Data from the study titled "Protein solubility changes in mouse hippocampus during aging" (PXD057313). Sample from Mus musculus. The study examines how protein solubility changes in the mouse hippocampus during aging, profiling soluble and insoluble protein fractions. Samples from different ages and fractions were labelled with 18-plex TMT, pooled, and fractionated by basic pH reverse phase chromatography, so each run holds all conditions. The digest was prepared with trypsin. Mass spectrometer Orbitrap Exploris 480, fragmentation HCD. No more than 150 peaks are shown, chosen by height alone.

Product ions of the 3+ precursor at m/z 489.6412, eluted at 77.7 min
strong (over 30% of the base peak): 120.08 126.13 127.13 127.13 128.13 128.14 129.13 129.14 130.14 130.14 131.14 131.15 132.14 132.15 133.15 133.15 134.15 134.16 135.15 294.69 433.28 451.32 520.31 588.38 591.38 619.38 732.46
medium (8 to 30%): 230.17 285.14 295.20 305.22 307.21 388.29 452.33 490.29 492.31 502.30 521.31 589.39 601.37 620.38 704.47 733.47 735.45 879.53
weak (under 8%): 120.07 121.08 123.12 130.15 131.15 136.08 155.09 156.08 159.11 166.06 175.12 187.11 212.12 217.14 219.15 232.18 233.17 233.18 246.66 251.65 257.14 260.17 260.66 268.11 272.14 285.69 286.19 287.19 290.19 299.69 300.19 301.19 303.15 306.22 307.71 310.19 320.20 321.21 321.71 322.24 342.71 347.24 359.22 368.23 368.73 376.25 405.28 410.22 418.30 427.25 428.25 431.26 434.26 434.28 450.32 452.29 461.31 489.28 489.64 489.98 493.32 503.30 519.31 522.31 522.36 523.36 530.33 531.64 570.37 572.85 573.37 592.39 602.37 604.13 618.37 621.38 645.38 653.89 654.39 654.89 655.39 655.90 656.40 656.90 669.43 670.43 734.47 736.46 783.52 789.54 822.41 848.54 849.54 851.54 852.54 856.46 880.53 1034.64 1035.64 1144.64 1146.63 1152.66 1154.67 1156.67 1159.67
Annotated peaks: 451.32 y_1 +K[TMTpro], 588.38 y_2 +H, 294.69 y_2++, 735.45 y_3 +F, 368.23 y_3++, 848.54 y_4 +I, 1034.64 y_6 +SV, 433.28 b_1 +[TMTpro]-Q, 520.31 b_2 +S, 619.38 b_3 +V, 732.46 b_4 +I, 879.53 b_5 +F, 570.37 y_2-H2O, 502.30 b_2-H2O, 601.37 b_3-H2O, 405.28 a_1, 492.31 a_2, 591.38 a_3, 704.47 a_4, 851.54 a_5, 489.64 precursor+++, 159.11 internal SV-CO, 187.11 internal SV, 257.14 internal FH-CO, 285.14 internal FH, 300.19 internal SVI, 120.08 imm F, 305.22 intact tag, 126.13 reporter, 127.13 reporter, 127.13 reporter, 128.13 reporter, 128.14 reporter, 129.13 reporter, 129.14 reporter, 130.14 reporter, 130.14 reporter, 130.15 reporter, 131.14 reporter, 131.15 reporter, 131.15 reporter, 132.14 reporter, 132.15 reporter, 133.15 reporter, 133.15 reporter, 134.15 reporter, 134.16 reporter, 135.15 reporter, 121.08 imm F M+1, 295.20 y_2++ M+1, 306.22 intact tag M+1, 368.73 y_3++ M+1, 434.28 b_1 M+1, 452.33 y_1 M+1, 489.98 precursor+++ M+1, 493.32 a_2 M+1, 503.30 b_2-H2O M+1, 521.31 b_2 M+1, 522.31 b_2 M+2, 589.39 y_2 M+1, 592.39 a_3 M+1, 602.37 b_3-H2O M+1, 620.38 b_3 M+1, 621.38 b_3 M+2, 733.47 b_4 M+1, 734.47 b_4 M+2, 736.46 y_3 M+1, 849.54 y_4 M+1, 852.54 a_5 M+1, 880.53 b_5 M+1, 1035.64 y_6 M+1
Call: [TMTpro]-QSVIFHK[TMTpro]
Confidence: 99%
Modified residues: a TMTpro tag on the N-terminus and a TMTpro tag on K7 | Chemical formula: C56[13C]14H113N13[15N]4O16 | Calculated mass: 1465.8902 Da | Protein: Muscarinic acetylcholine receptor M3 (Chrm3, Q9ERZ3) | Location: 576-582 | Organism: Mus musculus | Neutral mass: 1465.902 Da | Residues the ladder does not order: none